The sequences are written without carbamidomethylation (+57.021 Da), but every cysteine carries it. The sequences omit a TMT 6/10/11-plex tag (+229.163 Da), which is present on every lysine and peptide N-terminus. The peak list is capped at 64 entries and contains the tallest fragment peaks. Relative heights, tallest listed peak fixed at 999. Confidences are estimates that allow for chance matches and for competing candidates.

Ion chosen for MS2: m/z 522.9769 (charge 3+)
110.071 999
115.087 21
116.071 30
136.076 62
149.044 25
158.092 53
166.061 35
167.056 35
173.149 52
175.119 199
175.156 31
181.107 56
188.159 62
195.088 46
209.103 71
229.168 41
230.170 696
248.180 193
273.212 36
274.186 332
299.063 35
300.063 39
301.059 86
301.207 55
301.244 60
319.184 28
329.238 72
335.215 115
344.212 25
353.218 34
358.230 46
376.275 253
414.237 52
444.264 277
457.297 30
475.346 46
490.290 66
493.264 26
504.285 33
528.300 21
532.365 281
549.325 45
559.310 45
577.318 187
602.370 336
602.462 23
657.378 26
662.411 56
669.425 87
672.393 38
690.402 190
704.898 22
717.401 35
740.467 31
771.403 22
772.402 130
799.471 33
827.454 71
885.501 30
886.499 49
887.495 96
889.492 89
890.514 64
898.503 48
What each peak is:
110.07 → H immonium
136.08 → Y immonium
181.11 → int. HA-CO
195.09 → int. HG
209.10 → int. HA
230.17 → tag ion
335.22 → y4 2+
376.28 → y1
414.24 → b5 2+
475.35 → y2
490.29 → b2
532.37 → y3
549.33 → a3
559.31 → b3-H2O
577.32 → b3
662.41 → a4
669.43 → y4
672.39 → b4-H2O
690.40 → b4
740.47 → y5
799.47 → a5
827.45 → b5
898.50 → b6
Top candidate: PYSIHAHGVK
Confidence: 99%
Modified residues: only the fixed ones
Formula: C67[13C]8H117N17[15N]2O17
Matched intensity: 55%
Species: Bos taurus
Neutral mass: 1565.909 Da
Order not fixed by the main ion series: P1-Y2

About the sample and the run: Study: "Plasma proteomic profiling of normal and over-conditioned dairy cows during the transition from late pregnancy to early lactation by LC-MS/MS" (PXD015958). Source organism: Bos taurus. Proteins were digested with trypsin. Run on Q Exactive Plus.